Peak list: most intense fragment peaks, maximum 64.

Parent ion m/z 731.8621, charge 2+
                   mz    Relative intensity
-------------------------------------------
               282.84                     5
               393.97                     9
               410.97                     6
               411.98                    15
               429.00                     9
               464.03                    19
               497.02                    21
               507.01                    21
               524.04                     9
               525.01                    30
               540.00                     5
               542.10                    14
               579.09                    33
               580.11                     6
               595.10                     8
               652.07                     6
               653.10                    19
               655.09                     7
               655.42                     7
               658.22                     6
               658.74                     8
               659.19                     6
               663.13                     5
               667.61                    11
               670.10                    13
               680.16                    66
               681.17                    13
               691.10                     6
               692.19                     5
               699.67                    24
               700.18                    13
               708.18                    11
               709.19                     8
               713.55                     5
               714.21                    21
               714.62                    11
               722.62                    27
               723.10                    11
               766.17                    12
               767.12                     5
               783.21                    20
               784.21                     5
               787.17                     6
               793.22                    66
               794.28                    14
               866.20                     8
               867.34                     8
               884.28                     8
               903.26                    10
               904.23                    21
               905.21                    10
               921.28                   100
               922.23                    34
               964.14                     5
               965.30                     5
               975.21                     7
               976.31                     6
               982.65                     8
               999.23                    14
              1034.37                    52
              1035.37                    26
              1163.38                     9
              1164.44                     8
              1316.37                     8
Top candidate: GAGNEIQLTDGM[+15.9949]LK (confidence 99%)
Formula: C60H103N17O23S; Calculated mass: 1461.7133 Da; Error: -2.5 ppm; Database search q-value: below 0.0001; Precursor neutral mass: 1461.710 Da; Stretches of unproven order: G1-A2, G3-N4, G11-L13
Peak assignments: b4-NH3+ 282.84 | b5-H2O+ 410.97 | b5-NH3+ 411.98 | b5+ 429.00 | y4+ 464.03 | b6-H2O+ 524.04 | b6-NH3+ 525.01 | b6+ 542.10 | y5+ 579.09 | y5+ isotope 580.11 | b7-H2O+ 652.07 | b7-NH3+ 653.10 | y6-NH3+ 663.13 | y12++ 667.61 | b7+ 670.10 | y6+ 680.16 | y6+ isotope 681.17 | parent-H2O++ 722.62 | b8-NH3+ 766.17 | b8-NH3+ isotope 767.12 | b8+ 783.21 | b8+ isotope 784.21 | y7+ 793.22 | y7+ isotope 794.28 | b9-H2O+ 866.20 | b9+ 884.28 | y8-H2O+ 903.26 | y8-NH3+ 904.23 | y8-NH3+ isotope 905.21 | y8+ 921.28 | y8+ isotope 922.23 | b10+ 999.23 | y9+ 1034.37 | y9+ isotope 1035.37 | y10+ 1163.38 | b13+ 1316.37

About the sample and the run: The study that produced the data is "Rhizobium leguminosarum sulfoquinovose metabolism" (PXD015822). The sample under study is from Rhizobium cf. leguminosarum. Experimental condition: material: whole cell lysate; treatment: sulfoquinovose. The proteins were cleaved with trypsin. For these measurements the instrument was LTQ Orbitrap Elite and fragmentation was done by CID. Fragment masses are of low resolution, good to about 0.5 m/z.